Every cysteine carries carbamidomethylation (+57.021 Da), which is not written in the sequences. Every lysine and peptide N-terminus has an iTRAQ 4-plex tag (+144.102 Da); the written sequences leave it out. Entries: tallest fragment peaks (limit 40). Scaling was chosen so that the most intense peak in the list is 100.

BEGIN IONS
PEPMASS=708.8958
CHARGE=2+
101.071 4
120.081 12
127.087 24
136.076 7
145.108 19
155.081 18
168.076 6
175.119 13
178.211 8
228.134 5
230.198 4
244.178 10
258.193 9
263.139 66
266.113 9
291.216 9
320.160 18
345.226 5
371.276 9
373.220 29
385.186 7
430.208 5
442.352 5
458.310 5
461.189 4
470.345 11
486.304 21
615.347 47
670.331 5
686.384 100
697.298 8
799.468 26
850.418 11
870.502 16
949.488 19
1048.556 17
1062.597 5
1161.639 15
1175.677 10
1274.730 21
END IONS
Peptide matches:
  VEIEAIAVQGPF [0.99]
Modifications: only the fixed ones; Explained intensity: 67%; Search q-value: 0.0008; Protein: 2-iminobutanoate/2-iminopropanoate deaminase (Rida, P52760); Position in protein: 121-132; Precursor neutral mass: 1415.777 Da
Annotated peaks: 101.071 = immonium Q; 120.081 = immonium F; 127.087 = internal GP-CO; 145.108 = whole tag; 155.081 = internal GP; 228.134 = internal VQ; 244.178 = b1+; 263.139 = y2+; 320.160 = y3+; 345.226 = a2+; 373.220 = b2+; 430.208 = y4-H2O+; 458.310 = a3+; 486.304 = b3+; 615.347 = b4+; 686.384 = b5+; 799.468 = b6+; 870.502 = b7+

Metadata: Sample origin: Mus musculus. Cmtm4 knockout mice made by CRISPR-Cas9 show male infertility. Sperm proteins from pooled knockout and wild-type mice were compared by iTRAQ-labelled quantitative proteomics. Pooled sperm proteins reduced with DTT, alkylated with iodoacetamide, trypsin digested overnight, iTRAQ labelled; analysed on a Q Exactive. The sample: material: sperm; itraq mix: Cmtm4 knockout and wild type. Enzyme used for proteolysis: trypsin. Which instrument? Q Exactive.